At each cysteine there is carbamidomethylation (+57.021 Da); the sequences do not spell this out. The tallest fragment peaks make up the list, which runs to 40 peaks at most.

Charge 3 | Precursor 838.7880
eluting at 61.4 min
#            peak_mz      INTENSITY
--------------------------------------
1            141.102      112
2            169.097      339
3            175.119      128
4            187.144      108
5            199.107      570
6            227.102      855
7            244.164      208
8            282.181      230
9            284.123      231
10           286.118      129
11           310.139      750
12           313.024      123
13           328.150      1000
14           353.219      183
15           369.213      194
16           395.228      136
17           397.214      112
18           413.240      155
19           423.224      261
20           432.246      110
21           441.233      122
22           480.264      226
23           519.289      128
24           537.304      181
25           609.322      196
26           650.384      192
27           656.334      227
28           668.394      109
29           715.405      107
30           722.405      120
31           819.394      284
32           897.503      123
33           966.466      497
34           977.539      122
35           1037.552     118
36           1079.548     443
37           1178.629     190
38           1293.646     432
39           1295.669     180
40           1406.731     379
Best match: PETLPAIATTLIDVLFYSHSTPK [firm]
Formula: C117H184N26O35
Calculated mass: 2513.3417 Da
Matched intensity: 74%
From protein: Cytosolic arginine sensor for mTORC1 subunit 1 (CASTOR1, Q8WTX7)
Position in protein: 191-213
Organism: Homo sapiens
Observed mass: 2513.342 Da
Residues whose order the peaks leave open: P1-E2, P5-A6, A8-L11, D13-V14, S18-H19, S20-T21, P22-K23
Fragment assignments: 328.150: b3; 227.102: b2; 310.139: b3-H2O; 199.107: a2; 966.466: y8; 1079.548: y9; 1293.646: y11; 1406.731: y12; 169.097: internal PA; 819.394: y7; 423.224: b4-H2O; 282.181: internal LPA; 656.334: y6; 244.164: y2; 609.322: b6; 353.219: internal PAIA; 413.240: a4; 441.233: b4; 722.405: b7; 1037.552: y19++; 141.102: internal PA-CO; 432.246: y4

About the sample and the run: Sample from Homo sapiens. Frag. method: HCD.